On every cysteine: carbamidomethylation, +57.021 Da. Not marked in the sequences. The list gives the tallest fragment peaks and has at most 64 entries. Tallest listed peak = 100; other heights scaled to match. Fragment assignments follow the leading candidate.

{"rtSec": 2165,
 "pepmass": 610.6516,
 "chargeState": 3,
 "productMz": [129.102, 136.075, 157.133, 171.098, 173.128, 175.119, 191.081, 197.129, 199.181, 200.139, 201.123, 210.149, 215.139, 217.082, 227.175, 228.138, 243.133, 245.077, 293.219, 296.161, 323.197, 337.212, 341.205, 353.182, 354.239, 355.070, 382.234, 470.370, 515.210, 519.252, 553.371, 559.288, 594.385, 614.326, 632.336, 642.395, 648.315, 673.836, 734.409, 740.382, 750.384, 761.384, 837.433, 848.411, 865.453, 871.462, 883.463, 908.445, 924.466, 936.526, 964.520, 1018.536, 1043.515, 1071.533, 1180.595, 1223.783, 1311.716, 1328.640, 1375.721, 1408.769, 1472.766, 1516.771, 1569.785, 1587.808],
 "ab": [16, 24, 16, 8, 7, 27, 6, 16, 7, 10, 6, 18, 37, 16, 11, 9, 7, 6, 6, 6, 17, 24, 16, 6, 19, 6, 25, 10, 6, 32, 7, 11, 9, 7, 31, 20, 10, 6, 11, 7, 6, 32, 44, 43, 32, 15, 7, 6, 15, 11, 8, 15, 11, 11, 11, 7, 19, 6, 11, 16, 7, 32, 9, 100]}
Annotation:
  1587.808 y14
  848.411 y7
  215.139 a2
  519.252 y4
  761.384 y6
  865.453 b8-H2O
  1516.771 y13
  632.336 y5
  175.119 y1
  217.082 internal-SE
  1180.595 b11-H2O
  1043.515 y9-H2O
  1569.785 y14-H2O
  964.520 b9-H2O
  243.133 b2
  883.463 b8
  614.326 y5-H2O
  173.128 internal-LS-CO
  353.182 b4-H2O
  296.161 b3-H2O
  673.836 y11 2+
  201.123 internal-LS
Suggested sequence: ELAGLRENVSELSQER
P(correct): 99%
Modifications: none; Chemical formula: C75H128N24O29; Bond coverage: 9 of 15; Source protein: Uncharacterized protein (LOC112288657, A0A2K1JV93); Location: 485-500; Order taken from the database: E1-L2, G4-L5, R6-N8, S13-E15

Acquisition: Conditions of this sample: organism: Physcomitrella patens. enzyme=trypsin. Tandem mass spectra were obtained on Q Exactive.